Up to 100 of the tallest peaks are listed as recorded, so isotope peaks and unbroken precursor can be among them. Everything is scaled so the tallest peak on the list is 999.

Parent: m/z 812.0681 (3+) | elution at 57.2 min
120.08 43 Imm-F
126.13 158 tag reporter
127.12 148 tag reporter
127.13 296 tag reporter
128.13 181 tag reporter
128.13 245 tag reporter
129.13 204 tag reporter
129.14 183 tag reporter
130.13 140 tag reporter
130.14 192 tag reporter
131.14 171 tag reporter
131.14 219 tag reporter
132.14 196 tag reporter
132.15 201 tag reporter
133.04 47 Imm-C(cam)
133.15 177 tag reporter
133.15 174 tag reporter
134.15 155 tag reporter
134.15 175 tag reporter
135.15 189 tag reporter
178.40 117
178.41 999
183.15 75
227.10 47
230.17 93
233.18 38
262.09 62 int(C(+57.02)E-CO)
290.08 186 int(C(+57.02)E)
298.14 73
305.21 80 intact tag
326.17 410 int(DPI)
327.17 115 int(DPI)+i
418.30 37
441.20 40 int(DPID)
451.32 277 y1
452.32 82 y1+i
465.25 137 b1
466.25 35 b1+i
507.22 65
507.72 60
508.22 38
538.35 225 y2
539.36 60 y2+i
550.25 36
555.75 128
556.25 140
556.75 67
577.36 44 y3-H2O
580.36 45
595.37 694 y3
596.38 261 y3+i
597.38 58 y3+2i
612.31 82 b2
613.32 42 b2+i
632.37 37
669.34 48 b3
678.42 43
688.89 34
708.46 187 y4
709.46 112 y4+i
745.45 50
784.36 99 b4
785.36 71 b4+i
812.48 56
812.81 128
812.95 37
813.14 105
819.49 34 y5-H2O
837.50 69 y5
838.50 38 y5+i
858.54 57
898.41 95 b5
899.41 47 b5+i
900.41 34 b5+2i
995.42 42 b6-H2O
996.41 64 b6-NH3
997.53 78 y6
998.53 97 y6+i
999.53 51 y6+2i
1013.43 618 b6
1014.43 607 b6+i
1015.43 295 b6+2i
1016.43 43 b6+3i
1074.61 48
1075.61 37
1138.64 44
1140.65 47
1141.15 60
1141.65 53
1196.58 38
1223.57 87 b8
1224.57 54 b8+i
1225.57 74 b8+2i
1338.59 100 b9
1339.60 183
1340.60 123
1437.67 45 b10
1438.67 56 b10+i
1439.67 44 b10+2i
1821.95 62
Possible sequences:
1. (+304.21)-C(+57.02)FGDNDPIDVC(+57.02)EIGSK(+304.21) (99%)
Formula: C91[13C]14H166N22[15N]4O35S2
Calculated mass: 2433.1801 Da
Precursor mass error: +1.0 ppm
Cleavages seen: 14 of 15
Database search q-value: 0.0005
Species: Homo sapiens
Specificity: one end was not made by the enzyme

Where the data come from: The sample analysed here came from Homo sapiens. Conditions of this sample: strain: HCT116; material: cell lysate; extract: soluble fraction after 48-58 °C heat gradient; multiplexed treatments: water control, O-acetyl-ADP-ribose, ADP-ribose, nicotinamide, NAD, AMP (1 mM each). Enzymatic digestion was performed using trypsin. Mass spectrometer Orbitrap Fusion Lumos, fragmentation HCD.